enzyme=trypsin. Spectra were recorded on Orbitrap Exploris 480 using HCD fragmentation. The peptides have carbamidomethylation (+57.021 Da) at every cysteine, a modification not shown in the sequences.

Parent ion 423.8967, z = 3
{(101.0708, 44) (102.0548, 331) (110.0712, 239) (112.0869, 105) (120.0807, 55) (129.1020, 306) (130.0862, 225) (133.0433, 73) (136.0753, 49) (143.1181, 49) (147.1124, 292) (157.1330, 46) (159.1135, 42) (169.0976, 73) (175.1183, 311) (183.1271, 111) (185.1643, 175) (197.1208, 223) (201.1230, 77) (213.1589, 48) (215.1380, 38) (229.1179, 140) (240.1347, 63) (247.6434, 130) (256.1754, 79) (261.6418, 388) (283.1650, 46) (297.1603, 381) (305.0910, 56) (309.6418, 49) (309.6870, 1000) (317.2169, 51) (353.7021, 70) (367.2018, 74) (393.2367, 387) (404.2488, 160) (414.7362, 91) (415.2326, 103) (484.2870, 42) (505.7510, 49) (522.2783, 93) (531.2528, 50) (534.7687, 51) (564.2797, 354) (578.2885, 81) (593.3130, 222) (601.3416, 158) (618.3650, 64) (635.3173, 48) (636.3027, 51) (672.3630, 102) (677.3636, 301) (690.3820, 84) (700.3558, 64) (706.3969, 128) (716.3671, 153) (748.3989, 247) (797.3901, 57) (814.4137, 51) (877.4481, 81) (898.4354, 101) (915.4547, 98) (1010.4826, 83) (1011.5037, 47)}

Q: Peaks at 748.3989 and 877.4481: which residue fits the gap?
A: The gap is 129.0492, which matches glutamate (E), residue mass 129.0426.

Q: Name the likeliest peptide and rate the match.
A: RVHEALCSGLK
Estimated probability: 0.99
Alternatives: none

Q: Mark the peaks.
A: 147.1124 (y1), 317.2169 (y3), 159.1135 (y3++), 404.2488 (y4), 564.2797 (y5), 677.3636 (y6), 748.3989 (y7), 877.4481 (y8), 256.1754 (b2), 393.2367 (b3), 197.1208 (b3++), 522.2783 (b4), 261.6418 (b4++), 593.3130 (b5), 297.1603 (b5++), 706.3969 (b6), 353.7021 (b6++), 1010.4826 (b9), 129.1020 (y1-H2O), 130.0862 (y1-NH3), 120.0807 (b2-NH3++), 305.0910 (int. CSG), 102.0548 (imm E), 110.0712 (imm H), 112.0869 (imm R-NH3), 133.0433 (imm C(cam))

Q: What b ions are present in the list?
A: b2, b3, b4, b5, b6 and b9.

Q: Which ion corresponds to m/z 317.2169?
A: The ion at m/z 317.2169 is y3, corresponding to the last 3 residues (GLK), charge 1+.

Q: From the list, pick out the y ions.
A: y1, y3, y4, y5, y6, y7 and y8.

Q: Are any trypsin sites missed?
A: Number missed: 1, directly after R1.